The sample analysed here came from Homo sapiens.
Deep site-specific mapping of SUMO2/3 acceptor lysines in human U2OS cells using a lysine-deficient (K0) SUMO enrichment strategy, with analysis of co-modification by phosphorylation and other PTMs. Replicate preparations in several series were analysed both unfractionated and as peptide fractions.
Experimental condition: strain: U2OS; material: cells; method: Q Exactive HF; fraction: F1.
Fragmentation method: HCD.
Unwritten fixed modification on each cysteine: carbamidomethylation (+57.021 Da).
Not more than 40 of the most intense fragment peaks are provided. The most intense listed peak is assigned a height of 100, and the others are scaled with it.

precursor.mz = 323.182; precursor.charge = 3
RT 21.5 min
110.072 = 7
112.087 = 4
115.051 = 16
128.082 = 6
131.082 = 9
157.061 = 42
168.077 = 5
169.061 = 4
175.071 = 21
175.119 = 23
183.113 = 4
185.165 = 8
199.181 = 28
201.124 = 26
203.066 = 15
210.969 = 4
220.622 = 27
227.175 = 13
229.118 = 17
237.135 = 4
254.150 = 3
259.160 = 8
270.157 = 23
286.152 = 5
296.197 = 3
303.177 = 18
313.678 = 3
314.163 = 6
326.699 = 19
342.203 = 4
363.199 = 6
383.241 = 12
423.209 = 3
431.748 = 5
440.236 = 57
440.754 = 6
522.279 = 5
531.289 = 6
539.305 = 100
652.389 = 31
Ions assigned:
imm. H	110.072
imm. R-NH3	112.087
a2	175.071
y1	175.119
internal LI-CO	199.181
internal N(+0.98)L-CO	201.124
b2	203.066
y3++	220.622
internal LI	227.175
internal N(+0.98)L	229.118
internal VH	237.135
y4++	270.157
y2-NH3	286.152
y2	303.177
y5++	326.699
internal N(+0.98)LI	342.203
y6++	383.241
y3-NH3	423.209
y3	440.236
y7++	440.754
y4-NH3	522.279
y4	539.305
y5	652.389
Best match: SN(+0.98)LIVHQR
Match confidence: 50%
Could also be: SN(+0.98)LLVHQR (25%); SDLIVHQR (20%)
Observed mass: 966.524 Da